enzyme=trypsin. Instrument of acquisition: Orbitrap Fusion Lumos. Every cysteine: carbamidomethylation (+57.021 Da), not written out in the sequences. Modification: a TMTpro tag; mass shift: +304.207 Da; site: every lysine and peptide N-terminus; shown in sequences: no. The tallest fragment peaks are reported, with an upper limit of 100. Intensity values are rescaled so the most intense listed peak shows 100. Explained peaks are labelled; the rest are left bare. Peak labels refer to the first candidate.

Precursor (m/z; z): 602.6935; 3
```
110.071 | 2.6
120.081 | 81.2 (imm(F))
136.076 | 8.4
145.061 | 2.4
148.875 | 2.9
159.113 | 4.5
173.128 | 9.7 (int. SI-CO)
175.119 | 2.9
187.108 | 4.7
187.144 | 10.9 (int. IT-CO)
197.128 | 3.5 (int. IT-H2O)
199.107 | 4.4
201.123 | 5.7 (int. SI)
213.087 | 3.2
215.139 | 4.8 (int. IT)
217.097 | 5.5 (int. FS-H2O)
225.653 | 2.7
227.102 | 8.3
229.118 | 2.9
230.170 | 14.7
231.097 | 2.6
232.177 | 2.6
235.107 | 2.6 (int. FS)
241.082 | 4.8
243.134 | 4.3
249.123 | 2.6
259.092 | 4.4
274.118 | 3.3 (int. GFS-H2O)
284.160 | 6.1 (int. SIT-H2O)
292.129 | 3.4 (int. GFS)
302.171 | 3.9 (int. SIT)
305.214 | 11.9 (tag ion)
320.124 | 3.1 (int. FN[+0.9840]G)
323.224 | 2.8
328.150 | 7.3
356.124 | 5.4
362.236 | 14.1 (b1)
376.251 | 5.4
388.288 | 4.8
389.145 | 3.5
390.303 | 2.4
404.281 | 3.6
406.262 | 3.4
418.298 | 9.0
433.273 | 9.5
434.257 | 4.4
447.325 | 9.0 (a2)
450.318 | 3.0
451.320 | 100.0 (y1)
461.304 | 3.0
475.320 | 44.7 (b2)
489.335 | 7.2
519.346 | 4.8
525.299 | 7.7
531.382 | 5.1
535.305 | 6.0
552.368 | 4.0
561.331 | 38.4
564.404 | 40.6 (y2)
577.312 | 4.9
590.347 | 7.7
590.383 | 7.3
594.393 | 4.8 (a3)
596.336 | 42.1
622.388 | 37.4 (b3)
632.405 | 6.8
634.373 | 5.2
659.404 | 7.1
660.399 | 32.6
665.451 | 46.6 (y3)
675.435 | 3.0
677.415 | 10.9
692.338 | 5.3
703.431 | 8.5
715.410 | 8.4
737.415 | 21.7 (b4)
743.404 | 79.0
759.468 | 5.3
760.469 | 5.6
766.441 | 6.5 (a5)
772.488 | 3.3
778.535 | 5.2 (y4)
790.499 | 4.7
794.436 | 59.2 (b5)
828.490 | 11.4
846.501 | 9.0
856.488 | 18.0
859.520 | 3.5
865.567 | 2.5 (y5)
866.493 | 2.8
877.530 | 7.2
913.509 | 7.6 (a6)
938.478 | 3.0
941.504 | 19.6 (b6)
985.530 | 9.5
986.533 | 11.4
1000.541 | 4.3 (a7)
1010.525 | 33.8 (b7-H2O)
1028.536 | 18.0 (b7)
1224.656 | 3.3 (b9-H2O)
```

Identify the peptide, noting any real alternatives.
GIFN[+0.9840]GFSITLK
Estimated probability: 99%
Other candidates: nothing close

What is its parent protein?
Solute carrier family 25 member 3 (Slc25a3, Q8VEM8), residues 97 to 107.

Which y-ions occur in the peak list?
y1, y2, y3, y4 and y5.

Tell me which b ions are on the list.
b1, b2, b3, b4, b5, b6 and b7.

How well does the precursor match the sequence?
The theoretical m/z is 602.6934, which gives an error of +0.1 ppm.